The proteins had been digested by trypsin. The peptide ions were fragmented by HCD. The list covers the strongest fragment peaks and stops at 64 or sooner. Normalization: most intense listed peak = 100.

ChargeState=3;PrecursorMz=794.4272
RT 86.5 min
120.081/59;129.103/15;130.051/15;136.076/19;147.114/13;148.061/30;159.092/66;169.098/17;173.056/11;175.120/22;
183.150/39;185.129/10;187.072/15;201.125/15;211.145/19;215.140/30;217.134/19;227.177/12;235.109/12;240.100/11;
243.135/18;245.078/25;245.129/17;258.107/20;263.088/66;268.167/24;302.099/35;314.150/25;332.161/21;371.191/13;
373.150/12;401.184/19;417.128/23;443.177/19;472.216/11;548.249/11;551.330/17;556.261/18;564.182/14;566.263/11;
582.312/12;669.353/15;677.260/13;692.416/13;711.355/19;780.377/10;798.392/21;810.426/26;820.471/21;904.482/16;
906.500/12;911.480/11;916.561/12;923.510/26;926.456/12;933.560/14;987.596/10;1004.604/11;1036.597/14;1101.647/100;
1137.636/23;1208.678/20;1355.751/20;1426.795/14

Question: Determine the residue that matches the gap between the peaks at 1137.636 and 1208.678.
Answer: Peak-to-peak difference 71.042; matches alanine (A), residue mass 71.037.

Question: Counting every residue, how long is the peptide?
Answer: Length: 22 residues.

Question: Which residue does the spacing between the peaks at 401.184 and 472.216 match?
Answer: The spacing comes out at 71.032. That corresponds to alanine (A), residue mass 71.037.

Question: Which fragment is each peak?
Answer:
175.120: y(1)
582.312: y(5)
711.355: y(6)
810.426: y(7)
923.510: y(8)
1036.597: y(9)
1137.636: y(10)
1208.678: y(11)
1355.751: y(12)
1426.795: y(13)
401.184: b(3)
472.216: b(4)
371.191: ALGE internal
373.150: DWA internal
120.081: F immonium
159.092: W immonium

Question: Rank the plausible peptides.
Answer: VDWALGEALAFATLLVEGNHVR
Probability: 0.99

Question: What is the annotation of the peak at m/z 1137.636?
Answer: m/z 1137.636 is y(10): the last 10 residues (TLLVEGNHVR), charge 1+.

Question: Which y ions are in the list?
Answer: y1, y5, y6, y7, y8, y9, y10, y11, y12 and y13.